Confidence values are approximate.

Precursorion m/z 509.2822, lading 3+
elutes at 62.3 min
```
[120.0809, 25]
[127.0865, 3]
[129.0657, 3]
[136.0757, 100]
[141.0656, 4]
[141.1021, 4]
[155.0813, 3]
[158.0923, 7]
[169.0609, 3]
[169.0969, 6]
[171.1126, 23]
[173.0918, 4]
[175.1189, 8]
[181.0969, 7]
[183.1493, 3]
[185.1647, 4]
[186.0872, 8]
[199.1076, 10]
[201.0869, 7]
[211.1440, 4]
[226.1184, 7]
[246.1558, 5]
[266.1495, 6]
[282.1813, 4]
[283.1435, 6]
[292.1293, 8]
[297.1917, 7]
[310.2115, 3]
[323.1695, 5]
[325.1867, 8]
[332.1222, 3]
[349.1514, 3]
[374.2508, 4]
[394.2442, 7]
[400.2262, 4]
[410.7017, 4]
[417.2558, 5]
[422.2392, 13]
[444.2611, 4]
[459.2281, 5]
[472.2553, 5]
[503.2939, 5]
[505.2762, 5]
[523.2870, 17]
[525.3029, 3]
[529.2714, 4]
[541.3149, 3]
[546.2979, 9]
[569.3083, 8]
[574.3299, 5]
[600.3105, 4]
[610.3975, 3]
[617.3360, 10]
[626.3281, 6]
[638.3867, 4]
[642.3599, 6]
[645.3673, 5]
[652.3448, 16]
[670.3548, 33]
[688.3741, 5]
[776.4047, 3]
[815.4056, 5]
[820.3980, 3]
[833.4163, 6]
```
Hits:
* APLVSGIAEAAEK[Carbamyl]AR	strong
Molecular formula: C65H112N20O22
Bonds covered: 10 of 14
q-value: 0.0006
Species: Salpingoeca rosetta
Stretches of unproven order: A1-P2, V4-G6, A8-E9
Fragment matches: 617.3360 is y5, 546.2979 is y4, 175.1189 is y1, 158.0923 is y1-NH3, 169.0969 is b2, 688.3741 is y6, 246.1558 is y2, 417.2558 is y3, 529.2714 is y4-NH3, 638.3867 is b7, 141.1021 is a2, 400.2262 is y3-NH3, 282.1813 is b3, 600.3105 is y5-NH3, 525.3029 is b6, 310.2115 is int. PLV

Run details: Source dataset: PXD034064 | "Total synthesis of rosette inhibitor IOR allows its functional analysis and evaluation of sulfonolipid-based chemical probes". The digest was prepared with trypsin.